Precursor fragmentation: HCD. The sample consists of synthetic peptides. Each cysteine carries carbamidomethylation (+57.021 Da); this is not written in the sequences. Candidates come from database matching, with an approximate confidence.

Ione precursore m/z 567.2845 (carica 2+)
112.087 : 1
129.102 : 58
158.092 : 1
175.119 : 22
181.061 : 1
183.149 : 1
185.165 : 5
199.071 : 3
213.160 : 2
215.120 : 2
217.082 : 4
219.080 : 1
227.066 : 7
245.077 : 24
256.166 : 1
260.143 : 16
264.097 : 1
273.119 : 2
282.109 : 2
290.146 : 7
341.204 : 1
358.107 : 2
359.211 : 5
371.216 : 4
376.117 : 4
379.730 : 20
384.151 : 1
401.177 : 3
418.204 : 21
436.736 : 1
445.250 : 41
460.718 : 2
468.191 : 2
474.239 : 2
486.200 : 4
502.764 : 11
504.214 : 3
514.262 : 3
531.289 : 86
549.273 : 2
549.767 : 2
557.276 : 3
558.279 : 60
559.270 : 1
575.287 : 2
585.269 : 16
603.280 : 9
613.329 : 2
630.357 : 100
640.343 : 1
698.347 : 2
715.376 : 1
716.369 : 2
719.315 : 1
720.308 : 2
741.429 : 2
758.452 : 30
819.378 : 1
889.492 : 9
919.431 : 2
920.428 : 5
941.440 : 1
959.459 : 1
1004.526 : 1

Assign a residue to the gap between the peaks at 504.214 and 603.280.
They sit 99.066 apart, and that matches valine (V) (residue mass 99.068).

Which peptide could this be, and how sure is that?
EDMKVLQDR (99%)

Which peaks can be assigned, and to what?
630.357 [y5], 531.289 [y4], 558.279 [prec-18^2], 445.250 [y7^2], 758.452 [y6], 245.077 [b2], 175.119 [y1], 418.204 [y3], 379.730 [y6^2], 260.143 [int MK], 585.269 [b5-18], 502.764 [y8^2], 603.280 [b5], 889.492 [y7], 227.066 [b2-18], 290.146 [y2], 185.165 [int VL-28], 359.211 [int MKV], 486.200 [b4-18], 376.117 [b3], 217.082 [a2], 371.216 [y6-17^2], 504.214 [b4], 401.177 [y3-17], 514.262 [y4-17], 358.107 [b3-18], 698.347 [b6-18], 613.329 [y5-17], 213.160 [int VL], 716.369 [b6], 273.119 [y2-17], 741.429 [y6-17], 474.239 [int DMKV], 575.287 [a5], 158.092 [y1-17], 1004.526 [y8], 112.087 [Imm-R-17], 436.736 [y7-17^2], 941.440 [b8-18], 959.459 [b8]

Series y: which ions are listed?
y1, y2, y3, y4, y5, y6, y7 and y8.